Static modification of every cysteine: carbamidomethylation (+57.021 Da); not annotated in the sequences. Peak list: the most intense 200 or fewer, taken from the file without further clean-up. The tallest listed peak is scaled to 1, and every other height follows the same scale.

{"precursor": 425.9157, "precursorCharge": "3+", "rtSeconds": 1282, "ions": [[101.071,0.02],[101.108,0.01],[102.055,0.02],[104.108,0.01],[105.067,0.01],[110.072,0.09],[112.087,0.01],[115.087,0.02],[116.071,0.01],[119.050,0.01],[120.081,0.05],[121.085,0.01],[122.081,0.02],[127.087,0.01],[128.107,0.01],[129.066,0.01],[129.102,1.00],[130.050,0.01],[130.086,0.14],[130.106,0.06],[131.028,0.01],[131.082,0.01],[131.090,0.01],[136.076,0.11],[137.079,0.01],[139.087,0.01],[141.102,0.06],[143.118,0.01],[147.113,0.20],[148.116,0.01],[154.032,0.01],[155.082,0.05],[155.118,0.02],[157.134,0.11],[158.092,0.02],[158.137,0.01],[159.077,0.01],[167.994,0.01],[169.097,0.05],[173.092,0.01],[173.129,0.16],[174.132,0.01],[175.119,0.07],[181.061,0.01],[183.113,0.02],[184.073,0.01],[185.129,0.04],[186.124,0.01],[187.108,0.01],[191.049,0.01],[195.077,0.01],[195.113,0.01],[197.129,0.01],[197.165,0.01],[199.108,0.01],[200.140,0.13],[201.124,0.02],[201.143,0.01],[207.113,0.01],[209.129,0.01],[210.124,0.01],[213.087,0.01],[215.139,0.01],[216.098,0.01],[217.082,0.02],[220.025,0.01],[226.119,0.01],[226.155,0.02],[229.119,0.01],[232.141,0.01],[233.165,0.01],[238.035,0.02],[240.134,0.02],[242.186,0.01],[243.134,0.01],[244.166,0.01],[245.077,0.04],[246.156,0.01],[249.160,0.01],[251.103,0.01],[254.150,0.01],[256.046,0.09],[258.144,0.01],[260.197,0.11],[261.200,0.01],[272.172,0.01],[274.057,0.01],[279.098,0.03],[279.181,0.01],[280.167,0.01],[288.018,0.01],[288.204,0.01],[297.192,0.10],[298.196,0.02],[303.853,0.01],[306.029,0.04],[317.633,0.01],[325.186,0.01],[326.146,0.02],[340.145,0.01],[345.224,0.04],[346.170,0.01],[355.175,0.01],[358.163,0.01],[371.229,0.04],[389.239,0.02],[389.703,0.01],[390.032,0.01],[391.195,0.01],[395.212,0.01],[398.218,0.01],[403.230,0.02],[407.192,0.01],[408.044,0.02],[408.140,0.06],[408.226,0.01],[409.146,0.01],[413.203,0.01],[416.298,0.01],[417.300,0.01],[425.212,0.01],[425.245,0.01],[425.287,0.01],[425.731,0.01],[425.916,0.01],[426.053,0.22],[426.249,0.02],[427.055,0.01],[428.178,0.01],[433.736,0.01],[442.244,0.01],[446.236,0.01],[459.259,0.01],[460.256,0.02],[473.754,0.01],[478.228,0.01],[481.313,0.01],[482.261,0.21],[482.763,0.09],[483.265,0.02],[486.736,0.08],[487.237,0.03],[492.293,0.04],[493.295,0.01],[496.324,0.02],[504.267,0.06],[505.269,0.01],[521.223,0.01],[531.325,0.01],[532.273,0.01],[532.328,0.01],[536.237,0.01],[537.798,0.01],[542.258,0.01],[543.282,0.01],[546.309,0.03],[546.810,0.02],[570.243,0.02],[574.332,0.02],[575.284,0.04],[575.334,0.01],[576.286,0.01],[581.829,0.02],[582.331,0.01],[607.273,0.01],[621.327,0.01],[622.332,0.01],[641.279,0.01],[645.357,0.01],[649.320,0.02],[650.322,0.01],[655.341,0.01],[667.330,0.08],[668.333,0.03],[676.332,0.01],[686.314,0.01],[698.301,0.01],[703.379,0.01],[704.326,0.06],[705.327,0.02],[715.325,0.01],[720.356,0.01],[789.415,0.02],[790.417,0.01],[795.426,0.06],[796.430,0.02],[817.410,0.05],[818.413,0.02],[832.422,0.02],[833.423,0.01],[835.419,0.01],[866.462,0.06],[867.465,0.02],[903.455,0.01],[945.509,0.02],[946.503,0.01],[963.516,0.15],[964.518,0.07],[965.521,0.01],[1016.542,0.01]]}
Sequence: LAKPAKYDEIK - almost certain, 99%
Modifications: none
Molecular formula: C59H98N14O17
Monoisotopic mass: 1274.7234 Da
Precursor mass error: +1.4 ppm
Bond coverage: 10 of 10
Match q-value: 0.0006
Precursor neutral mass: 1274.725 Da
Residues the ladder does not order: none
Peak annotations: 101.108 -> immonium K, 102.055 -> immonium E, 129.102 -> y1-H2O, 130.086 -> y1-NH3, 130.106 -> y1-H2O+i, 136.076 -> immonium Y, 137.079 -> immonium Y+i, 147.113 -> y1, 148.116 -> y1+i, 157.134 -> a2, 158.137 -> a2+i, 185.129 -> b2, 197.129 -> b4-NH3^2, 242.186 -> y2-H2O, 260.197 -> y2, 261.200 -> y2+i, 297.192 -> int(AKP), 298.196 -> int(AKP)+i, 358.163 -> int(DEI), 371.229 -> y3-H2O, 389.239 -> y3, 389.703 -> y6-NH3^2, 398.218 -> y6^2, 407.192 -> int(KYD), 408.140 -> int(YDE), 409.146 -> int(YDE)+i, 425.287 -> int(KPAK), 425.916 -> precursor^3, 433.736 -> y7^2, 460.256 -> int(PAKY), 478.228 -> int(AKYD), 481.313 -> b5, 482.261 -> y8^2, 482.763 -> y8^2+i, 483.265 -> y8^2+2i, 504.267 -> y4, 505.269 -> y4+i, 521.223 -> int(YDEI), 536.237 -> int(KYDE), 537.798 -> y9-NH3^2, 546.309 -> y9^2, 546.810 -> y9^2+i, 575.284 -> int(PAKYD), 576.286 -> int(PAKYD)+i, 581.829 -> y10^2, 582.331 -> y10^2+i, 649.320 -> y5-H2O, 650.322 -> y5-H2O+i, 667.330 -> y5, 668.333 -> y5+i, 704.326 -> int(PAKYDE), 705.327 -> int(PAKYDE)+i, 795.426 -> y6, 796.430 -> y6+i, 866.462 -> y7, 867.465 -> y7+i, 945.509 -> y8-H2O, 963.516 -> y8, 964.518 -> y8+i, 965.521 -> y8+2i, 1016.542 -> b9

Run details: Species of origin: Macrostomum lignano. Conditions of this sample: strain: DV1. Digestion enzyme: trypsin. MS instrument: Q Exactive | fragmentation: HCD.